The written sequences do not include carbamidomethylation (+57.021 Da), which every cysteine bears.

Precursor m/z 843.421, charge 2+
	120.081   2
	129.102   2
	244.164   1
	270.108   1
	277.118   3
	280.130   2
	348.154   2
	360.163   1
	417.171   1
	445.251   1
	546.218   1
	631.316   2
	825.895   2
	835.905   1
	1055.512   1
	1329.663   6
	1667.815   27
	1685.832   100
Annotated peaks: y4 at 445.251 | y6 +GE at 631.316 | y11 at 1329.663 | b8 at 1055.512 | precursor at 1685.832
Best hit: QIDRNWIEGEVNGR [60%]; something else [40%]
Precursor neutral mass: 1684.827 Da

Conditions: Sample: Nematostella vectensis. Digestion was done with trypsin. Instrument used: Q Exactive. Fragment peaks have been charge-reduced to 1+ wherever their charge could be determined.